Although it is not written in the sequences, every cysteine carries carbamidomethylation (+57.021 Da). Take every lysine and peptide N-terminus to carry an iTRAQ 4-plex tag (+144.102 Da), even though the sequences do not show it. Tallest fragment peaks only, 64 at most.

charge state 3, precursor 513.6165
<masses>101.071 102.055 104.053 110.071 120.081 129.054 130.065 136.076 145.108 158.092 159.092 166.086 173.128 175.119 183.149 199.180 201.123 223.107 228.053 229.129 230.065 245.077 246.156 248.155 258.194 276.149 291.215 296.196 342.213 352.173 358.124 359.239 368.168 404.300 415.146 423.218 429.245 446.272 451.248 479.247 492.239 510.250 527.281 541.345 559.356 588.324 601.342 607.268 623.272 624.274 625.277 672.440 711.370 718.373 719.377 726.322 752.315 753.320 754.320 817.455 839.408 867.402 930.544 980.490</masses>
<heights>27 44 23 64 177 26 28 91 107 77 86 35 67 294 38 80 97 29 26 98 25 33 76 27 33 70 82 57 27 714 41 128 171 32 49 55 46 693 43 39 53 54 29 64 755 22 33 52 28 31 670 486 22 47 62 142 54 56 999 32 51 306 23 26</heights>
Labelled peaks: 175.119 y_1; 246.156 y_2; 359.239 y_3; 446.272 y_4; 559.356 y_5; 672.440 y_6; 276.149 b_1; 423.218 b_2; 510.250 b_3; 625.277 b_4; 754.320 b_5; 867.402 b_6; 980.490 b_7; 158.092 y_1-NH3; 229.129 y_2-NH3; 342.213 y_3-NH3; 429.245 y_4-NH3; 541.345 y_5-H2O; 492.239 b_3-H2O; 607.268 b_4-H2O; 248.155 a_1; 726.322 a_5; 839.408 a_6; 173.128 internal LS-CO; 201.123 internal LS; 245.077 internal DE; 102.055 E immonium; 104.053 M immonium; 120.081 F immonium; 145.108 whole tag
Top hit: MFSDEILLSLAR
Match confidence: confident, 99%
Lower-ranked matches: none
Modifications: only the fixed ones
Formula: C66[13C]3H115N16[15N]O20S
Precursor mass error: -1.3 ppm
Intensity explained: 72%
Bond coverage: 11 of 11
From protein: Protein O-glucosyltransferase 3 (Poglut3, G5E897)
Species: Mus musculus
Order not fixed by the main ion series: none

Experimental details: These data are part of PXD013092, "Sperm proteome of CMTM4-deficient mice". Organism: Mus musculus. Experimental condition: material: sperm; itraq mix: Cmtm4 knockout and wild type. The digesting enzyme was trypsin. Mass spectrometer used: Q Exactive.